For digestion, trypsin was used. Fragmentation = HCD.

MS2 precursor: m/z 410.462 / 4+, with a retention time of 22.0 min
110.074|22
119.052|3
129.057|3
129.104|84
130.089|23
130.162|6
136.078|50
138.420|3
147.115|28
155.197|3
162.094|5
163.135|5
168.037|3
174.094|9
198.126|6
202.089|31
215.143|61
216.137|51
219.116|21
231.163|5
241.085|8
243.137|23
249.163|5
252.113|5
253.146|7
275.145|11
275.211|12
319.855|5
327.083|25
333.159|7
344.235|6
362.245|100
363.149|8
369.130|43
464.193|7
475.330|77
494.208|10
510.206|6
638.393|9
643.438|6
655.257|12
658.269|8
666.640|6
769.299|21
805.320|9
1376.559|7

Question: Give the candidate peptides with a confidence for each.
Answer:
1. LEENHYNTYISKK	near certain, 99%

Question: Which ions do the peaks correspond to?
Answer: 147.115 is y1+, 275.211 is y2+, 362.245 is y3+, 475.330 is y4+, 638.393 is y5+, 243.137 is b2+, 129.104 is y1-H2O+, 130.089 is y1-NH3+, 344.235 is y3-H2O+, 215.143 is a2+, 198.126 is int SK-H2O, 216.137 is int SK, 252.113 is int NH, 110.074 is immonium H, 136.078 is immonium Y

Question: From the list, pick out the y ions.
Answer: y1, y2, y3, y4 and y5.

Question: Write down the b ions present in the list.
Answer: b2.

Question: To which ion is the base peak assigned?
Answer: The signal at m/z 362.245 corresponds to y3+, namely the last 3 residues (SKK), charge 1+.

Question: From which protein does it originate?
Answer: Fibroblast growth factor 1 (FGF1, P05230), residues 104 to 116.